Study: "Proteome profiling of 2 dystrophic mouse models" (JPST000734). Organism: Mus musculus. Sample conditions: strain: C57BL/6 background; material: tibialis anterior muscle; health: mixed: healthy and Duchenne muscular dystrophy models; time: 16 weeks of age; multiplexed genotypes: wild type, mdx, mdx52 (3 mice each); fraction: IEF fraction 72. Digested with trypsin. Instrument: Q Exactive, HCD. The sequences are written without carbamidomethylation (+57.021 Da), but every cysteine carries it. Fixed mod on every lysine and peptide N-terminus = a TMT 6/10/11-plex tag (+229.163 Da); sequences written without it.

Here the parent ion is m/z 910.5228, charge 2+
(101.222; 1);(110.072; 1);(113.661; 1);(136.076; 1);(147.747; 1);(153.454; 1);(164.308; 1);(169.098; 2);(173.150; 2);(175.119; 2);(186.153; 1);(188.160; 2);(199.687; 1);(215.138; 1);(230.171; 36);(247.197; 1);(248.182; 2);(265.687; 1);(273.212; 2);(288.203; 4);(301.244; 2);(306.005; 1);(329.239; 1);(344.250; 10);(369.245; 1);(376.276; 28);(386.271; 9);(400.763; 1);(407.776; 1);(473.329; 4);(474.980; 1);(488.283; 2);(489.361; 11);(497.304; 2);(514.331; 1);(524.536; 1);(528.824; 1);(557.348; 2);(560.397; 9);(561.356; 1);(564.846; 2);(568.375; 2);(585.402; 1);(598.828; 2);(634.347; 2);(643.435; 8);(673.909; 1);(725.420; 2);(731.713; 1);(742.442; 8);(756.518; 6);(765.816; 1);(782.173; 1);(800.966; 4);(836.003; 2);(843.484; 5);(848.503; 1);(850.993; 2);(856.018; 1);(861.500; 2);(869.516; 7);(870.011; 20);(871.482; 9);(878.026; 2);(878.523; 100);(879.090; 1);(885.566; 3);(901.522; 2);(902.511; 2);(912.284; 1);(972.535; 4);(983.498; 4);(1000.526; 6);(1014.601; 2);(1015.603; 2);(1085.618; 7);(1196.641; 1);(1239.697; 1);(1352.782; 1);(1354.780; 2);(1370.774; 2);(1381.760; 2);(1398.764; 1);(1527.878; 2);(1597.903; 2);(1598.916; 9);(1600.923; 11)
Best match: RQVEEEIM(ox)ALK
Match probability: 99%
Competing matches: n/a
Modified residues: oxidation on M8 | Elemental formula: C73[13C]8H140N18[15N]2O24S | Monoisotopic mass: 1819.0279 Da | Intensity explained: 62% | Bond coverage: 8 of 10 | Protein: Plectin (Plec, Q9QXS1) | Location: 2066-2076 | Species: Mus musculus | Neutral mass: 1819.031 Da | Residues the ladder does not order: V3-E4, I7-M8
Peak annotations: 878.52 precursor-CH4SO^2 | 230.17 tag ion | 376.28 y1 | 489.36 y2 | 386.27 b1 | 560.40 y3 | 871.48 b5 | 643.44 y4-CH4SO | 742.44 b4 | 1000.53 b6 | 756.52 y5-CH4SO | 843.48 a5 | 983.50 b6-NH3 | 972.54 a6 | 885.57 y6-CH4SO | 1015.60 y7-CH4SO 13C | 901.52 precursor-H2O^2 | 1014.60 y7-CH4SO | 1370.77 y10-CH4SO | 497.30 b2-NH3 | 725.42 b4-NH3 | 514.33 b2 | 1196.64 b8-CH4SO | 585.40 a3